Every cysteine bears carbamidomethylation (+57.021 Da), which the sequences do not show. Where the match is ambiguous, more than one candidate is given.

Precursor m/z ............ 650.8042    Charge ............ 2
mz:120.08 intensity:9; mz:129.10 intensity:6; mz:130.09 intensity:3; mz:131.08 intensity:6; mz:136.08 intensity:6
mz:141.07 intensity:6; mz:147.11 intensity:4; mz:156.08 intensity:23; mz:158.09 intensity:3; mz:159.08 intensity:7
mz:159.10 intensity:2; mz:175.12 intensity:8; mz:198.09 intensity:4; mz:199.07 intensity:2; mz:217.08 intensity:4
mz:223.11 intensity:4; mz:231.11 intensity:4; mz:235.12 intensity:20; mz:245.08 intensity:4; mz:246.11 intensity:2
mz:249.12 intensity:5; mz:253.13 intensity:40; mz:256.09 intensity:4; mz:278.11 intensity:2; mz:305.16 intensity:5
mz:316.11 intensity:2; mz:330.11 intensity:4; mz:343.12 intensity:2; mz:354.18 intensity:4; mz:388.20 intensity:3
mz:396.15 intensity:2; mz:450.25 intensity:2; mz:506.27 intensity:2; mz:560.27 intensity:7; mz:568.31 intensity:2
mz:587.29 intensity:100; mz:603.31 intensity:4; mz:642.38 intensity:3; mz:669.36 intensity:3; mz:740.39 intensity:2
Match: ASGTDEATTLTPH (0.99)
Calculated mass: 1299.5943 Da
Precursor mass error: -0.3 ppm
Species: Proteus mirabilis
Specificity: one end was not made by the enzyme
Order taken from the database: A1-S2, G3-E6, T9-L10
Fragment annotation:
  131.08 a2+
  141.07 b2-H2O+
  156.08 y1+
  159.08 b2+
  198.09 b3-H2O+
  235.12 y2-H2O+
  246.11 internal SGT
  253.13 y2+
  316.11 internal DEA
  354.18 y3+
  568.31 y5+
  669.36 y6+
  740.39 y7+

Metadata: Species listed for the study: Candida albicans and Proteus mirabilis HI4320. Recorded for this sample: strain: HI4320; medium: KBM cell culture medium; treatment: none (unconditioned medium); time: 5 h. The proteins were cleaved with trypsin. Spectra were acquired on Q Exactive HF.